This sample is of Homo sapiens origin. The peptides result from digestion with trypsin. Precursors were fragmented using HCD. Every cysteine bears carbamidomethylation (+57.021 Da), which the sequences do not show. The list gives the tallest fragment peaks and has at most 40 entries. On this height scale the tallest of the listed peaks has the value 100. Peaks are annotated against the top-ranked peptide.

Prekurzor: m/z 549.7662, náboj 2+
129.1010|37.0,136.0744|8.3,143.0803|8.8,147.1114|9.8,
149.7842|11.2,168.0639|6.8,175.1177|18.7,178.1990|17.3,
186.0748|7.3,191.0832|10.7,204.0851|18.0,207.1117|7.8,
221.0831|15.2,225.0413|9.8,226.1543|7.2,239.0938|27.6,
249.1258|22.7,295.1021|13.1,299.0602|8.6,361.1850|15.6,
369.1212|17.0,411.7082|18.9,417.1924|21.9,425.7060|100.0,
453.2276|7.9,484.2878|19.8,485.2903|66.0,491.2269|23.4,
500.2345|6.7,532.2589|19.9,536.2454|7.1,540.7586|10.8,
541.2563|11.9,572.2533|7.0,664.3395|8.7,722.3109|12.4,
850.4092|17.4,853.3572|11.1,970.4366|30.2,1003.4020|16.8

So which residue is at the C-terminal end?
V, valine.

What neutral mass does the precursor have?
With 1.00728 as the proton mass, (m/z − 1.00728) × 2 = 1097.518 Da.

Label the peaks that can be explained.
249.1258 y2 +MV
572.2533 y5 +HGE
970.4366 y9
226.1543 b2 +KP
664.3395 b6
361.1850 b7++ +G
850.4092 b8 +E
425.7060 b8++
491.2269 b9++ +M
417.1924 b8-NH3++
540.7586 parent-H2O++
541.2563 parent-NH3++
536.2454 internal-PDVSH

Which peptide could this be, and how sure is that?
KPDVSHGEMV, probability 0.99